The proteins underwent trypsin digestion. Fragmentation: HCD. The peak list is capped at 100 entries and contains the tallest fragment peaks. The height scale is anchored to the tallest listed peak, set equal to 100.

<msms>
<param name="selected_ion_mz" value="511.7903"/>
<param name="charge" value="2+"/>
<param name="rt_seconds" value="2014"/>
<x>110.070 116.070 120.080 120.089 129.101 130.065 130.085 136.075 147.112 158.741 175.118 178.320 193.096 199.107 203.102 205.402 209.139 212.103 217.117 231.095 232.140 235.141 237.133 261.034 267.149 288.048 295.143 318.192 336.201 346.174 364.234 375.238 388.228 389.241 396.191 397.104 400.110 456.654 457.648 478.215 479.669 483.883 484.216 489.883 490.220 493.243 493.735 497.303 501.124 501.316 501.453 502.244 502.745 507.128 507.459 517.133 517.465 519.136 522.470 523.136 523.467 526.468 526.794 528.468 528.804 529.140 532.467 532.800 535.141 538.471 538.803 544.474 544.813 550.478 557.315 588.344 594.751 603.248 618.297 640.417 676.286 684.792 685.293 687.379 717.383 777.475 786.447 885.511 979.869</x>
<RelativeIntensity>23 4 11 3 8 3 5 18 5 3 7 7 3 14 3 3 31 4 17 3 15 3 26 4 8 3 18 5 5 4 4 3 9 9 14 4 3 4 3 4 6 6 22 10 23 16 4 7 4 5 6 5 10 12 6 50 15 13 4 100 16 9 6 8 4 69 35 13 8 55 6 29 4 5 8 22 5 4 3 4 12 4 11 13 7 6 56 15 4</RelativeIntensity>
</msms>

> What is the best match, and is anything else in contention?
HVVVQLDGR - probable, 95%

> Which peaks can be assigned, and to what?
175.118,y1 +R
232.140,y2 +G
687.379,y6
786.447,y7 +V
885.511,y8 +V
237.133,b2 +HV
336.201,b3 +V
318.192,b3-H2O
209.139,a2
110.070,H immonium

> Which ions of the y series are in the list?
y1, y2, y6, y7 and y8.

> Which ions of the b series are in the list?
b2 and b3.

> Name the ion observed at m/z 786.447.
m/z 786.447, ion y7, the last 7 residues (VVQLDGR), charge 1+.